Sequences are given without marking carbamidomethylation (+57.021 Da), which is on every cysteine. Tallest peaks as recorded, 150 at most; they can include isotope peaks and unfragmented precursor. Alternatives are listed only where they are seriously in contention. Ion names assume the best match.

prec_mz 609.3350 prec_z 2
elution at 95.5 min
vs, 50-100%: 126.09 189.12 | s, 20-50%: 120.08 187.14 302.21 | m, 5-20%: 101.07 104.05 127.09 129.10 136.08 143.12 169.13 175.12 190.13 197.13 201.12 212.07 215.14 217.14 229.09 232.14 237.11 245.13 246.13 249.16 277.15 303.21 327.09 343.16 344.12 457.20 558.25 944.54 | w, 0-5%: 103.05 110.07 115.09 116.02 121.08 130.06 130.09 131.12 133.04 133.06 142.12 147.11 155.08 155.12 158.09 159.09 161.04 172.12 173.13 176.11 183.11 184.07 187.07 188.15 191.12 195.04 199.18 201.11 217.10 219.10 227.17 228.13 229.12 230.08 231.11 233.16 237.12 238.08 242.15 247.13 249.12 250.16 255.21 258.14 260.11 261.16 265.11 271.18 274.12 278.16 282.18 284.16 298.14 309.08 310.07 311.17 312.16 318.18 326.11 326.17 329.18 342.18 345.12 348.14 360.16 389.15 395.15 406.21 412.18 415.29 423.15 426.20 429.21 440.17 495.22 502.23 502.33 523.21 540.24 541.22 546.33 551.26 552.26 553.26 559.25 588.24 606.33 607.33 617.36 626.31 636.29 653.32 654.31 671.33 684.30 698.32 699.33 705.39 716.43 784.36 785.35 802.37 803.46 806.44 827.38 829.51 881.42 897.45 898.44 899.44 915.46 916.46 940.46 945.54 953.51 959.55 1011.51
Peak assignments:
ion	m/z
a1	133.04
y1-NH3	158.09
y1	175.12
a2	246.13
a2 iso1	247.13
y2-NH3	271.18
b2	274.12
b3	389.15
b4	502.23
y4	502.33
y5	617.36
y6	716.43
y7	829.51
y8	944.54
y8 iso1	945.54
Peptide: CLDLVDTLIR [90%]
Precursor mass error: +5.7 ppm
Share of listed intensity explained: 8%
Cleavages seen: 6 of 9
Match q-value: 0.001
From protein: CCR4-Not complex component, Not1 family protein (Bma-let-711, A0A4E9F2K2)
Location: 562-571
Species: Brugia malayi
Observed mass: 1216.655 Da

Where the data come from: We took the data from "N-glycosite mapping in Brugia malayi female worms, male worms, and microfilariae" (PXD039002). Organism: Brugia malayi. Sample conditions: material: microfilariae; time: microfilariae; treatment: PNGase F deglycosylation in 18O water; extract: total tryptic peptides (no enrichment). Proteins were subjected to digestion with trypsin. Fragmentation: HCD; instrument: Q Exactive.